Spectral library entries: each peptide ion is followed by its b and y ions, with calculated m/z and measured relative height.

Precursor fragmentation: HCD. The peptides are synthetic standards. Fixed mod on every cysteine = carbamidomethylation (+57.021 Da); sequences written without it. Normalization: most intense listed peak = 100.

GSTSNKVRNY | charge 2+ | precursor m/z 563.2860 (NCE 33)
> 145.061; 14.3 <b2>
> 296.124; 9.5 <y2>
> 397.219; 19.0 <y6²⁺>
> 415.728; 19.0 <b8²⁺>
> 440.735; 47.6 <y7²⁺>
> 452.225; 61.9 <y3>
> 472.749; 38.1 <b9²⁺>
> 491.259; 76.2 <y8²⁺>
> 534.775; 33.3 <y9²⁺>
> 551.294; 100.0 <y4>
> 674.347; 14.3 <b7>
> 679.389; 66.7 <y5>
> 793.432; 81.0 <y6>
> 830.448; 9.5 <b8>
> 880.464; 95.2 <y7>
> 981.511; 28.6 <y8>

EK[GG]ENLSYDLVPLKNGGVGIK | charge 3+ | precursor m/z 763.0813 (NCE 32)
> 147.113; 7.0 <y1>
> 260.197; 1.0 <y2>
> 317.218; 4.0 <y3>
> 372.188; 7.0 <b2>
> 386.737; 3.0 <y8²⁺>
> 416.287; 1.0 <y4>
> 443.279; 1.0 <y9²⁺>
> 473.308; 2.0 <y5>
> 491.806; 46.0 <y10²⁺>
> 501.230; 5.0 <b3>
> 530.330; 6.0 <y6>
> 541.340; 6.0 <y11²⁺>
> 547.243; 3.0 <b8²⁺>
> 597.882; 3.0 <y12²⁺>
> 644.373; 12.0 <y7>
> 653.320; 2.0 <b10²⁺>
> 655.396; 2.0 <y13²⁺>
> 728.357; 5.0 <b5>
> 736.927; 4.0 <y14²⁺>
> 772.468; 15.0 <y8>
> 780.443; 11.0 <y15²⁺>
> 815.389; 3.0 <b6>
> 836.985; 5.0 <y16²⁺>
> 885.552; 7.0 <y9>
> 894.007; 9.0 <y17²⁺>
> 958.528; 14.0 <y18²⁺>
> 978.453; 1.0 <b7>
> 982.604; 100.0 <y10>
> 1081.673; 7.0 <y11>
> 1093.480; 10.0 <b8>
> 1194.757; 2.0 <y12>
> 1206.564; 5.0 <b9>
> 1305.632; 2.0 <b10>
> 1309.784; 3.0 <y13>
> 1472.847; 1.0 <y14>
> 1559.879; 1.0 <y15>

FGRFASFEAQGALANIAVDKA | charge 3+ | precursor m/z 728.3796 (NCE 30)
> 218.150; 27.0 <y2>
> 333.177; 44.0 <y3>
> 361.198; 5.0 <b3>
> 407.206; 11.0 <b7²⁺>
> 432.245; 40.0 <y4>
> 471.727; 48.0 <b8²⁺>
> 503.282; 57.0 <y5>
> 507.246; 34.0 <b9²⁺>
> 571.275; 24.0 <b10²⁺>
> 579.304; 17.0 <b5>
> 599.786; 66.0 <b11²⁺>
> 616.366; 19.0 <y6>
> 635.304; 31.0 <b12²⁺>
> 666.336; 24.0 <b6>
> 691.846; 12.0 <b13²⁺>
> 730.409; 55.0 <y7>
> 784.386; 16.0 <b15²⁺>
> 801.446; 92.0 <y8>
> 813.404; 45.0 <b7>
> 840.928; 18.0 <b16²⁺>
> 914.531; 67.0 <y9>
> 942.447; 83.0 <b8>
> 985.568; 34.0 <y10>
> 1013.484; 66.0 <b9>
> 1042.589; 100.0 <y11>
> 1141.542; 21.0 <b10>
> 1170.648; 11.0 <y12>
> 1198.564; 8.0 <b11>
> 1269.601; 20.0 <b12>

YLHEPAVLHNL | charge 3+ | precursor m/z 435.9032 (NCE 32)
> 132.102; 14.0 <y1>
> 246.145; 18.0 <y2>
> 272.132; 8.0 <b4²⁺>
> 277.155; 3.0 <b2>
> 298.182; 4.0 <y5²⁺>
> 320.658; 37.0 <b5²⁺>
> 356.177; 5.0 <b6²⁺>
> 382.227; 6.0 <y7²⁺>
> 383.204; 100.0 <y3>
> 414.214; 77.0 <b3>
> 462.253; 3.0 <b8²⁺>
> 496.288; 69.0 <y4>
> 530.782; 2.0 <b9²⁺>
> 543.256; 88.0 <b4>
> 571.819; 3.0 <y10²⁺>
> 587.804; 2.0 <b10²⁺>
> 595.356; 39.0 <y5>
> 640.309; 23.0 <b5>
> 666.393; 13.0 <y6>
> 711.346; 52.0 <b6>
> 763.446; 20.0 <y7>
> 810.414; 9.0 <b7>
> 892.489; 5.0 <y8>
> 923.499; 8.0 <b8>

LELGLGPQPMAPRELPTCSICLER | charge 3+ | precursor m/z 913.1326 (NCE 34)
> 175.119; 27.9 <y1>
> 243.134; 67.4 <b2>
> 304.162; 2.3 <y2>
> 356.218; 4.7 <b3>
> 413.239; 15.1 <b4>
> 417.246; 2.3 <y3>
> 526.324; 1.2 <b5>
> 568.265; 2.3 <y9²⁺>
> 577.276; 4.7 <y4>
> 583.345; 1.2 <b6>
> 690.360; 2.3 <y5>
> 777.392; 5.8 <y6>
> 815.906; 16.3 <y13²⁺>
> 851.424; 9.3 <y14²⁺>
> 916.944; 5.8 <y15²⁺>
> 937.423; 3.5 <y7>
> 965.471; 98.8 <y16²⁺>
> 1029.500; 7.0 <y17²⁺>
> 1038.471; 2.3 <y8>
> 1078.026; 67.4 <y18²⁺>
> 1106.537; 100.0 <y19²⁺>
> 1135.523; 17.4 <y9>
> 1163.079; 15.1 <y20²⁺>
> 1191.590; 36.0 <y21²⁺>
> 1248.132; 16.3 <y22²⁺>
> 1248.608; 29.1 <y10>
> 1312.653; 2.3 <y23²⁺>
> 1377.650; 2.3 <y11>

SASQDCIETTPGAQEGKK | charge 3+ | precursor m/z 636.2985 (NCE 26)
> 147.113; 2.0 <y1>
> 159.076; 43.0 <b2>
> 246.108; 8.0 <b3>
> 332.229; 3.0 <y3>
> 374.167; 3.0 <b4>
> 407.725; 63.0 <y8²⁺>
> 458.248; 7.0 <y9²⁺>
> 461.272; 2.0 <y4>
> 489.194; 4.0 <b5>
> 508.772; 4.0 <y10²⁺>
> 573.293; 9.0 <y11²⁺>
> 589.330; 1.0 <y5>
> 629.836; 9.0 <y12²⁺>
> 649.225; 3.0 <b6>
> 660.367; 2.0 <y6>
> 709.851; 18.0 <y13²⁺>
> 717.389; 9.0 <y7>
> 762.309; 4.0 <b7>
> 767.364; 65.0 <y14²⁺>
> 814.442; 79.0 <y8>
> 831.394; 22.0 <y15²⁺>
> 874.910; 100.0 <y16²⁺>
> 891.351; 4.0 <b8>
> 910.428; 5.0 <y17²⁺>
> 915.489; 8.0 <y9>
> 992.399; 2.0 <b9>
> 1016.537; 9.0 <y10>
> 1145.580; 7.0 <y11>

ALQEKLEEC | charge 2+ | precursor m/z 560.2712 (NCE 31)
> 179.048; 100.0 <y1>
> 185.128; 40.0 <b2>
> 308.091; 18.0 <y2>
> 313.187; 14.0 <b3>
> 437.134; 5.0 <y3>
> 442.230; 9.0 <b4>
> 468.211; 6.0 <y7²⁺>
> 524.753; 3.0 <y8²⁺>
> 550.218; 7.0 <y4>
> 570.325; 3.0 <b5>
> 678.313; 36.0 <y5>
> 683.409; 10.0 <b6>
> 807.355; 59.0 <y6>
> 812.451; 18.0 <b7>
> 935.414; 57.0 <y7>
> 941.494; 9.0 <b8>

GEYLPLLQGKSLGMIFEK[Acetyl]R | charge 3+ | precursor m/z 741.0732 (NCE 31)
> 175.119; 3.0 <y1>
> 187.071; 11.0 <b2>
> 345.224; 7.0 <y2>
> 350.135; 38.0 <b3>
> 463.219; 3.0 <b4>
> 474.267; 5.0 <y3>
> 621.336; 19.0 <y4>
> 625.850; 2.0 <y10²⁺>
> 654.361; 4.0 <y11²⁺>
> 718.390; 7.0 <y12²⁺>
> 734.420; 10.0 <y5>
> 774.932; 19.0 <y13²⁺>
> 831.474; 8.0 <y14²⁺>
> 865.460; 5.0 <y6>
> 880.000; 100.0 <y15²⁺>
> 922.482; 21.0 <y7>
> 936.542; 11.0 <y16²⁺>
> 971.520; 4.0 <b9>
> 1018.074; 6.0 <y17²⁺>
> 1035.566; 6.0 <y8>
> 1122.598; 20.0 <y9>
> 1250.693; 5.0 <y10>
> 1307.714; 13.0 <y11>
> 1435.773; 6.0 <y12>
> 1548.857; 2.0 <y13>

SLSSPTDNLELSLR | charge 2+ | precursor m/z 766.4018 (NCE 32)
> 175.119; 9.0 <y1>
> 201.123; 54.0 <b2>
> 288.155; 12.0 <b3>
> 288.203; 5.0 <y2>
> 375.187; 2.0 <b4>
> 375.235; 17.0 <y3>
> 488.319; 21.0 <y4>
> 530.785; 1.0 <y9²⁺>
> 579.312; 77.0 <y10²⁺>
> 617.362; 28.0 <y5>
> 622.828; 11.0 <y11²⁺>
> 730.446; 12.0 <y6>
> 844.489; 26.0 <y7>
> 959.516; 26.0 <y8>
> 1060.563; 29.0 <y9>
> 1157.616; 100.0 <y10>
> 1244.648; 19.0 <y11>
> 1331.680; 37.0 <y12>

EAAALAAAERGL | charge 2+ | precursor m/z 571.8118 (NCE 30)
> 189.123; 2.0 <y2>
> 201.087; 12.0 <b2>
> 272.124; 24.0 <b3>
> 343.161; 20.0 <b4>
> 345.224; 5.0 <y3>
> 400.735; 2.0 <y8²⁺>
> 436.253; 1.0 <y9²⁺>
> 456.245; 9.0 <b5>
> 474.267; 11.0 <y4>
> 527.282; 6.0 <b6>
> 545.304; 30.0 <y5>
> 598.320; 2.0 <b7>
> 616.341; 58.0 <y6>
> 669.357; 2.0 <b8>
> 687.378; 100.0 <y7>
> 800.462; 44.0 <y8>
> 871.500; 21.0 <y9>
> 942.537; 14.0 <y10>

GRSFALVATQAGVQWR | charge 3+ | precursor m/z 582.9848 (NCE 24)
> 175.119; 7.5 <y1>
> 316.679; 2.5 <b6²⁺>
> 358.696; 5.0 <y6²⁺>
> 361.198; 12.5 <y2>
> 366.214; 17.5 <b7²⁺>
> 401.732; 20.0 <b8²⁺>
> 422.725; 5.0 <y7²⁺>
> 452.256; 22.5 <b9²⁺>
> 473.249; 15.0 <y8²⁺>
> 489.257; 22.5 <y3>
> 508.767; 5.0 <y9²⁺>
> 516.285; 10.0 <b10²⁺>
> 519.267; 5.0 <b5>
> 551.804; 25.0 <b11²⁺>
> 558.301; 2.5 <y10²⁺>
> 580.315; 7.5 <b12²⁺>
> 588.325; 15.0 <y4>
> 629.849; 2.5 <b13²⁺>
> 632.352; 32.5 <b6>
> 645.347; 100.0 <y5>
> 716.384; 67.5 <y6>
> 723.896; 2.5 <y13²⁺>
> 731.420; 40.0 <b7>
> 802.457; 35.0 <b8>
> 844.442; 25.0 <y7>
> 845.463; 7.5 <y15²⁺>
> 903.505; 10.0 <b9>
> 945.490; 12.5 <y8>
> 1016.527; 7.5 <y9>
> 1031.563; 5.0 <b10>

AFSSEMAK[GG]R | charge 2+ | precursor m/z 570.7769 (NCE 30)
> 175.119; 9.0 <y1>
> 219.113; 32.0 <b2>
> 306.145; 9.0 <b3>
> 374.692; 2.0 <y5²⁺>
> 417.257; 8.0 <y2>
> 418.208; 4.0 <y6²⁺>
> 461.724; 12.0 <y7²⁺>
> 488.294; 22.0 <y3>
> 522.219; 1.0 <b5>
> 535.258; 7.0 <y8²⁺>
> 619.334; 41.0 <y4>
> 748.377; 26.0 <y5>
> 835.409; 39.0 <y6>
> 922.441; 100.0 <y7>
> 1069.510; 2.0 <y8>